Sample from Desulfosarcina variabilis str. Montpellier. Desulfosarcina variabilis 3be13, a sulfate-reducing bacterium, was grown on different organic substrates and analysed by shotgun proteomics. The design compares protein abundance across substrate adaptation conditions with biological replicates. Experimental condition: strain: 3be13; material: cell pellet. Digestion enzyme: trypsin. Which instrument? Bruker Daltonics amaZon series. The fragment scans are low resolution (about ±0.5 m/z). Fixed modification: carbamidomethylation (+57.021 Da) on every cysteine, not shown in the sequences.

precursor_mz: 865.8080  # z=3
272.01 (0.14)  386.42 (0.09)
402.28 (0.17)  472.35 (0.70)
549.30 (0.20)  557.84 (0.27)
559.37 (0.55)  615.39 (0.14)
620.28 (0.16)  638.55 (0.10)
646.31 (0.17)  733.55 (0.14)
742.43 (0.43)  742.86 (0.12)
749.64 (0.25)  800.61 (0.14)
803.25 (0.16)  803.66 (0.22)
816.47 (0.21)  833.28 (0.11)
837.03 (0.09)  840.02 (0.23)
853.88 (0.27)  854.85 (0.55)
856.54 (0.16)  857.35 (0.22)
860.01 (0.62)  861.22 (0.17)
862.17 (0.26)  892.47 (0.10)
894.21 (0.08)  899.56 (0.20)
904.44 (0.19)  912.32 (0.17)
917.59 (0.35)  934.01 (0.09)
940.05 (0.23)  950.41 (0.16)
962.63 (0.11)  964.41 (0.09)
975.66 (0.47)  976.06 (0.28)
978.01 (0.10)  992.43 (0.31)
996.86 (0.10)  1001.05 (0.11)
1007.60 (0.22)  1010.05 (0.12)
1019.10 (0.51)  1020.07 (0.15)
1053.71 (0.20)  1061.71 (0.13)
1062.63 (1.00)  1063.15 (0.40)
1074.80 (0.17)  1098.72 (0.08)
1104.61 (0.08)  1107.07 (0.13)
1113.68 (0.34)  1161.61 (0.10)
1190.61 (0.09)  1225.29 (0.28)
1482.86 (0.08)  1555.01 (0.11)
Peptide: AGQFAELSIPGKGEIPIGIASSPVEK (90%)
Monoisotopic mass: 2594.3956 Da; Mass error: +2.5 ppm; Matched intensity: 43%; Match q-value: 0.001; Precursor neutral mass: 2594.402 Da; Stretches of unproven order: A1-E6, L7-I9, P10-I17, G18-A20, P23-K26
Labelled peaks: {"472.35": "y4", "559.37": "y5", "646.31": "y6", "840.02": "y17^2", "854.85": "b17^2", "860.01": "parent-18^3", "899.56": "b9-18", "917.59": "b9", "940.05": "y19^2 or b19^2", "975.66": "b20^2", "996.86": "y20^2", "1019.10": "b21^2", "1053.71": "b22-18^2 or b11-18", "1062.63": "b22^2", "1225.29": "b25^2 or y24-18^2"}